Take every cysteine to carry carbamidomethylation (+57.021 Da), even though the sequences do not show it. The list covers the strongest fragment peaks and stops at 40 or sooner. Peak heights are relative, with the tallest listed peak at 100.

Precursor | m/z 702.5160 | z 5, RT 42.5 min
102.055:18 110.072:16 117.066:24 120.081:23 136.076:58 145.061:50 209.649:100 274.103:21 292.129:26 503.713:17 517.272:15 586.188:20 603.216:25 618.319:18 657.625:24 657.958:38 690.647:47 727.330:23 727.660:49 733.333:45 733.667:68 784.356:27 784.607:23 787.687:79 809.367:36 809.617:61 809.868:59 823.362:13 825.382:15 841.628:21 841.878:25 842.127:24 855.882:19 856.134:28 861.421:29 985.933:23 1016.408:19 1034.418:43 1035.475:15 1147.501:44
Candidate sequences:
1. SGETSGHSGSFLYQVSTHEQSESSHGWTGPSTR at M+1 (prob. 0.90)
PTMs: none
Elemental formula: C147H215N45O56
Matched intensity: 58%
Cleavages seen: 11 of 32
Protein's organism: Homo sapiens
Fragment assignments: 787.69 y21(3+) | 733.67 y20(3+)+i | 136.08 imm Y | 145.06 b2 | 690.65 y19(3+) | 733.33 y20(3+) | 1147.50 b12 | 1034.42 b11 | 657.96 y18(3+)+i | 861.42 y8 | 292.13 internal YQ | 657.63 y18(3+) | 117.07 a2 | 985.93 y18(2+) | 120.08 imm F | 274.10 b3 | 1016.41 b11-H2O | 102.06 imm E | 618.32 y6 | 110.07 imm H | 517.27 y5 | 1035.48 y19(2+) | 825.38 y22(3+) | 823.36 y15(2+)

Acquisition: The specimen is from Homo sapiens. Recorded for this sample: strain: U2OS; material: cells; extract: SUMO-modified peptides enriched; method: Q Exactive HF, fractionated; fraction: fraction 3. The protease used was trypsin. How were the ions fragmented? By HCD.